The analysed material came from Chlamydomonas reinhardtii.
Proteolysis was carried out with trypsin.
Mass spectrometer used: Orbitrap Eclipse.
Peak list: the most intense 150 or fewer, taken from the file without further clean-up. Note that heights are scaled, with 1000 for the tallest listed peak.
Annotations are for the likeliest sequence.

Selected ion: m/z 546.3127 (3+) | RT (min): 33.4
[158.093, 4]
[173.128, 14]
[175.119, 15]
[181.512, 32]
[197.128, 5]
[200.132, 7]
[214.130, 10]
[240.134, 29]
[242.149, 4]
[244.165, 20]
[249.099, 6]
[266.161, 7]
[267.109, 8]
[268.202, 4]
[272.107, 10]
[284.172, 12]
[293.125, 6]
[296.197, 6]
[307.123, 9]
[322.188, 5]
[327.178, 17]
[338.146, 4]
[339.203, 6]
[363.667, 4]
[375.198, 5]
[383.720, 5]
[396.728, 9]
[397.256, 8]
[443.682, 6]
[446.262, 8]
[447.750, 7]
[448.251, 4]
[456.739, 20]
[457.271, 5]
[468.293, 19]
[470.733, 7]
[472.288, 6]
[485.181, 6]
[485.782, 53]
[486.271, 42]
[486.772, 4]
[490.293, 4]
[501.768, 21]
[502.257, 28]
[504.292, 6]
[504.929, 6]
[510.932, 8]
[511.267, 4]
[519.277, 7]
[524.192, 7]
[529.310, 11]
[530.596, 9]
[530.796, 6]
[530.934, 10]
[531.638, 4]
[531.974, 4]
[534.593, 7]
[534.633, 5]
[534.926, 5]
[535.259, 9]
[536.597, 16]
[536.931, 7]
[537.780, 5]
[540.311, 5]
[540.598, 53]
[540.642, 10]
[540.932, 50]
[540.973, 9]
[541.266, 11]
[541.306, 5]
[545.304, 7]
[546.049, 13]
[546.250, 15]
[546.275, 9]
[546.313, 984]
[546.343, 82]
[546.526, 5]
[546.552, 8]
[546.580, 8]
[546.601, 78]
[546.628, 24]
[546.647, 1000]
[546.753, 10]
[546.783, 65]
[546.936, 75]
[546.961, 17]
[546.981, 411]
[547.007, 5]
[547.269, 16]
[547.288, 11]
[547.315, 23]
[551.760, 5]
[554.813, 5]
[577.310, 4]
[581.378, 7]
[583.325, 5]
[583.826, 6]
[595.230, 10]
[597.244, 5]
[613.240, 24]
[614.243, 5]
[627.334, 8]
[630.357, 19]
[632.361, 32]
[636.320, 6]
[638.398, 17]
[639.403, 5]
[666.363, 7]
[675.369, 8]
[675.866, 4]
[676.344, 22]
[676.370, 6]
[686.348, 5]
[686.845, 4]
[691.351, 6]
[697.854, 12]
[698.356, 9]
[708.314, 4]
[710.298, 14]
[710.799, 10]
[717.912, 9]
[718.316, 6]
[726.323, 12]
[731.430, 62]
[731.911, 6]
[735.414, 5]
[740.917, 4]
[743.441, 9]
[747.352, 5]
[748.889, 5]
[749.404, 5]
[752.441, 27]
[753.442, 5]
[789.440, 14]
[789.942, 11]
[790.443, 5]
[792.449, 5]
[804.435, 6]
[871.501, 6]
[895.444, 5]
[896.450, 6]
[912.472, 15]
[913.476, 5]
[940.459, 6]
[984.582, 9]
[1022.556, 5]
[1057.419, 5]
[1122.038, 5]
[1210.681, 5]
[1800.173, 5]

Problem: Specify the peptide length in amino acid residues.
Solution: 14 residues in total.

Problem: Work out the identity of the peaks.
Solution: 158.093 (y1-NH3), 175.119 (y1), 214.130 (b3²⁺), 327.178 (b5²⁺), 383.720 (b6²⁺), 447.750 (b7²⁺), 448.251 (b7²⁺+i), 472.288 (y4), 504.292 (b8²⁺), 529.310 (y5), 540.311 (parent-H2O³⁺), 540.642 (parent-NH3³⁺), 540.973 (parent-NH3³⁺+i), 541.306 (parent-NH3³⁺+2i), 546.313 (parent³⁺), 554.813 (b9²⁺), 583.325 (b10²⁺), 583.826 (b10²⁺+i), 630.357 (y6), 636.320 (b5-NH3), 666.363 (b12-H2O²⁺), 675.369 (b12²⁺), 675.866 (b12²⁺+i), 676.370 (b12²⁺+2i), 731.911 (b13²⁺), 740.917 (y13²⁺), 743.441 (y7), 749.404 (b6-NH3), 871.501 (y8), 984.582 (y9), 1210.681 (y11)

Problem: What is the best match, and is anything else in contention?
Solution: RRNPELQITGPSLR
Confidence in the match: very high, 99%

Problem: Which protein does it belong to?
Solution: non-specific serine/threonine protein kinase (FA2, Q8S3U7), residues 571 to 584.